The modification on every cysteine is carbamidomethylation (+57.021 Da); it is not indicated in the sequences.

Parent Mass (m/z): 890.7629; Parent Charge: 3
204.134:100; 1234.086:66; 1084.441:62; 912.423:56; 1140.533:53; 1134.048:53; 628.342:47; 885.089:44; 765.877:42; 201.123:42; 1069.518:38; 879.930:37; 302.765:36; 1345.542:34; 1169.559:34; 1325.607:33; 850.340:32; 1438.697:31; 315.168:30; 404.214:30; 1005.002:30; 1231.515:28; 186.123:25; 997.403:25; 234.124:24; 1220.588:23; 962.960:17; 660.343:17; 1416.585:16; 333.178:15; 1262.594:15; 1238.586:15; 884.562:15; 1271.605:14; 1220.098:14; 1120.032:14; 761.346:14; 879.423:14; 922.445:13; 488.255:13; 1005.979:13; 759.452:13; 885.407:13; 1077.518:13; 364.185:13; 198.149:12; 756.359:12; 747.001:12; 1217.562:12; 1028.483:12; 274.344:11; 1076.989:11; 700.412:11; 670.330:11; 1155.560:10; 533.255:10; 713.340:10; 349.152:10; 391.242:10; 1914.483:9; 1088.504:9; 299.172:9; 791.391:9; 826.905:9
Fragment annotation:
| m/z | ion |
|---|---|
| 186.123 | y2-18 |
| 204.134 | y2 |
| 315.168 | y3-18 |
| 333.178 | y3 |
| 404.214 | y4 |
| 533.255 | y5 |
| 660.343 | b5 |
| 765.877 | y13(2+) |
| 826.905 | b13(2+) |
| 879.930 | y15(2+) |
| 885.089 | precursor-17(3+) |
| 912.423 | b7 |
| 1005.002 | b16(2+) |
| 1005.979 | y17(2+) |
| 1069.518 | b17(2+) |
| 1134.048 | b18(2+) |
| 1140.533 | b9 |
| 1169.559 | b19(2+) |
| 1234.086 | b20(2+) |
| 1262.594 | b21(2+) |
Likeliest peptide: FRNLEHDLDNLREQVEEEAEGK - strong
Chemical formula: C112H176N34O42
Calculated monoisotopic mass: 2669.2681 Da
Precursor mass error: -0.5 ppm
Matched intensity: 47%
Bonds covered: 10 of 21
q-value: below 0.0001
Residues the ladder does not order: F1-E5, H6-D7, L8-D9, N10-E13, Q14-E16

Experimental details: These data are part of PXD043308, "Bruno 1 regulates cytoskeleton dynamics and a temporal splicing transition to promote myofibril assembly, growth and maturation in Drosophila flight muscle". The sample comes from Drosophila melanogaster. The sample: material: flight muscle. Cleaved with trypsin. Instrument used: Q Exactive HF. Fragmentation used: HCD.